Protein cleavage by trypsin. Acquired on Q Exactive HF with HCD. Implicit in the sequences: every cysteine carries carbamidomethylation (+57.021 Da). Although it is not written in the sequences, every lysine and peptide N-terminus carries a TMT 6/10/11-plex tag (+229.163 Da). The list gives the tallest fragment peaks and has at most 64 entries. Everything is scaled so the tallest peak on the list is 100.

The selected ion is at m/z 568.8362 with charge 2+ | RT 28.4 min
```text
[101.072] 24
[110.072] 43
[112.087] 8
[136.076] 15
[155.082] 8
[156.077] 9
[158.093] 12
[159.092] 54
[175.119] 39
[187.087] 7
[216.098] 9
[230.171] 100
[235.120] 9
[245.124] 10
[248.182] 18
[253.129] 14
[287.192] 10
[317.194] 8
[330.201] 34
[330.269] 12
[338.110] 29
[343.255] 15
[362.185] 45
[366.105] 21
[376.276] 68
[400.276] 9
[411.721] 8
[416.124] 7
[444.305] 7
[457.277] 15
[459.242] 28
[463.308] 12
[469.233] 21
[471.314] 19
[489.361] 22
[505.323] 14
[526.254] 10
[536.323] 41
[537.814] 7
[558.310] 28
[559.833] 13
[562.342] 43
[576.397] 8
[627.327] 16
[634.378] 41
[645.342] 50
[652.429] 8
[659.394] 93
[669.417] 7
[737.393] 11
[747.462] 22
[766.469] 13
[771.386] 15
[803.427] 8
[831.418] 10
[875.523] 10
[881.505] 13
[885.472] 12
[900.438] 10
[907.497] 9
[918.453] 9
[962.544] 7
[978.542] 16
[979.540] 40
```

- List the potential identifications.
  GLAYIQSR
Confidence: almost certain

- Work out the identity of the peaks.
  imm. Q 101.072; imm. R-NH3 112.087; imm. Y 136.076; y(1)-NH3 158.093; y(1) 175.119; cleaved tag 230.171; y(2)-NH3 245.124; b(1) 287.192; b(2) 400.276; b(3) 471.314; precursor-H2O²⁺ 559.833; b(4) 634.378; y(6) 737.393; b(5) 747.462; b(6) 875.523; b(7) 962.544

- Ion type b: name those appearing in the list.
  b1, b2, b3, b4, b5, b6 and b7.